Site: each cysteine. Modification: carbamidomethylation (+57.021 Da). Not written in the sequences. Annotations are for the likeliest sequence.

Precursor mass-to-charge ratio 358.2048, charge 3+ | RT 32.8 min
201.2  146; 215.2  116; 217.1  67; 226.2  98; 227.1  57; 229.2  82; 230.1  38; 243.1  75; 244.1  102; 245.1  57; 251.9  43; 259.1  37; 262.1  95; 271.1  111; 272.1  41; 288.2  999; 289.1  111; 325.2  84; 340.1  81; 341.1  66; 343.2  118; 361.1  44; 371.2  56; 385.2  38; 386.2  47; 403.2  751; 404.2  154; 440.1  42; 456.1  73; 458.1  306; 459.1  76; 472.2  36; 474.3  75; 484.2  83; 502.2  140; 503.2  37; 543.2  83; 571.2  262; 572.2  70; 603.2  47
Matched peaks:
mz,ion
288.2,y(2)
403.2,y(3)
502.2,y(4)
244.1,b(2)
343.2,b(3)
458.1,b(4)
571.2,b(5)
271.1,y(2)-17
385.2,y(3)-18
386.2,y(3)-17
226.2,b(2)-18
325.2,b(3)-18
440.1,b(4)-18
404.2,y(3) iso1
459.1,b(4) iso1
503.2,y(4) iso1
572.2,b(5) iso1
Rank 1: DKVDIVDLR (high)
Modifications: none
Molecular formula: C46H81N13O16
Error: +0.1 ppm
Bonds covered: 6 of 8
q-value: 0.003
Protein: Phosphate import ATP-binding protein PstB 1 (pstB1, P46342)
Location: 85-93
Protein's organism: Bacillus subtilis
Neutral mass: 1071.593 Da

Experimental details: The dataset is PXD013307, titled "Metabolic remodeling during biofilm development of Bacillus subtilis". The origin of the sample is Bacillus subtilis subsp. subtilis NCIB 3610 = ATCC 6051 = DSM 10. Experimental condition: strain: NCIB 3610; material: pellicle biofilm cells; time: 28 h. Proteolysis was carried out with trypsin. How were the ions fragmented? By HCD. Fragment masses are of low resolution, good to about 0.5 m/z.